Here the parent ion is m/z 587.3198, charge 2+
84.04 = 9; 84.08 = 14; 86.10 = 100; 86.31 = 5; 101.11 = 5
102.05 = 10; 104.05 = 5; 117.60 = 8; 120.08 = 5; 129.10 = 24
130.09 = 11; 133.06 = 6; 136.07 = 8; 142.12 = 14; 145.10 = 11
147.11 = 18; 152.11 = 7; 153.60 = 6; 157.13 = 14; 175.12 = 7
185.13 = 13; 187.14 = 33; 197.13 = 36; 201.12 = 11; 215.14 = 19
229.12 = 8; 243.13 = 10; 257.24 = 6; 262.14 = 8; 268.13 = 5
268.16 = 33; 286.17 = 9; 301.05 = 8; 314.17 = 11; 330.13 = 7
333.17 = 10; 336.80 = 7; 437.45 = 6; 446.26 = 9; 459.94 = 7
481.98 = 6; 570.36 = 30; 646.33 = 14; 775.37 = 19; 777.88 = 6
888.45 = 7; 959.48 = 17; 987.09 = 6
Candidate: LTALEAELADK - very strong, 99%
Calculated mass: 1172.6289 Da
Precursor error: -3.3 ppm
Share of listed intensity explained: 67%
Bond coverage: 8 of 10
Source protein: Chaperone protein ClpB (clpB, A0A0K2GCG7)
Protein's organism: Nitrospira moscoviensis
Observed mass: 1172.625 Da
Order taken from the database: L1-T2, A6-E7
Peak assignments:
y1+	147.11
y2+	262.14
y3+	333.17
y4+	446.26
y6+	646.33
y7+	775.37
b2+	215.14
b3+	286.17
y1-H2O+	129.10
y1-NH3+	130.09
b2-H2O+	197.13
b3-H2O+	268.16
a2+	187.14
int(AL-CO)	157.13
int(AL)	185.13
int(LE)	243.13
int(ALE)	314.17
int(EAE)	330.13
Imm-E-H2O	84.04
Imm-K-NH3	84.08
Imm-L/I	86.10
Imm-K	101.11
Imm-E	102.05

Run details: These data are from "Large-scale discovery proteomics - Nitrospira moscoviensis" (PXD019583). The biological material was derived from Nitrospira moscoviensis. Sample conditions: run type: fraction series; strain: M-1; genome: NZ_CP011801.1; material: cells; medium: NOB mineral salts medium with nitrite; setting: membrane bioreactor, steady state; extract: soluble protein fraction, high pH reversed-phase fractionated; fraction: high pH fraction 2. Cleavage enzyme: trypsin. Spectrometer: Q Exactive.